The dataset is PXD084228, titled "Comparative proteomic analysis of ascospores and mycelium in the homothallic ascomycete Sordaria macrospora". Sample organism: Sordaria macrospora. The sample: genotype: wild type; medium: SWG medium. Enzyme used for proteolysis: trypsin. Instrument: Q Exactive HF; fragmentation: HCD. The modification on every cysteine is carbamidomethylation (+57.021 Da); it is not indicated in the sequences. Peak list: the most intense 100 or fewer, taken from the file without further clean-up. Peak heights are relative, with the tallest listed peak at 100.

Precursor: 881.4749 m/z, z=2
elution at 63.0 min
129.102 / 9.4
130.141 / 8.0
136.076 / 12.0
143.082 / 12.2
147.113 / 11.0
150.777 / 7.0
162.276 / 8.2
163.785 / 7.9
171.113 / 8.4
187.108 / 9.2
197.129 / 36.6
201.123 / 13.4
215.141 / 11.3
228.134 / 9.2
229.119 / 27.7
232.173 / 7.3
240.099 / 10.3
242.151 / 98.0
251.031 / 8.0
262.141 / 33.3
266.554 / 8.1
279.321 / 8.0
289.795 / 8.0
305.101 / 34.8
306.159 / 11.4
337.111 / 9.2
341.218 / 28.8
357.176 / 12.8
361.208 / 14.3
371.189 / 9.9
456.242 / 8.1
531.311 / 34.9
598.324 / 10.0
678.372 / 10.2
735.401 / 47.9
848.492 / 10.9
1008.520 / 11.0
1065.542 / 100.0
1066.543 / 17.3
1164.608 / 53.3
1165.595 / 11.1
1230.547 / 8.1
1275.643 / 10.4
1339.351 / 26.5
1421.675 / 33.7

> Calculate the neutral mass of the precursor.
It is 1760.935 Da, since (m/z − 1.00728) × 2 gives that value.

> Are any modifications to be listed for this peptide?
None to report.

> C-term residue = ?
Lysine (K)

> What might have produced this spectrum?
AAVVEQVGCLGFGLVDK
Match confidence: probable
Runners-up: none

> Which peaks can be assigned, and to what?
129.102 y1-H2O; 143.082 b2; 147.113 y1; 171.113 internal AV; 201.123 internal VE-CO; 228.134 internal QV; 229.119 internal VE; 242.151 b3; 262.141 y2; 341.218 b4; 357.176 internal VEQ; 361.208 y3; 531.311 y5; 598.324 b6; 678.372 y6; 735.401 y7; 848.492 y8; 1008.520 y9; 1065.542 y10; 1066.543 y10 isotope; 1164.608 y11; 1275.643 y12-NH3

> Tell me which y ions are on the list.
y1, y2, y3, y5, y6, y7, y8, y9, y10 and y11.

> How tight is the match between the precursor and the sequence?
The error is +12.6 ppm, given a calculated m/z of 881.4638.

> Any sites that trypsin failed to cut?
It has none.

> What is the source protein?
Probable acetate kinase (SMACR_04303, A0A8S8ZY34), residues 391 to 407.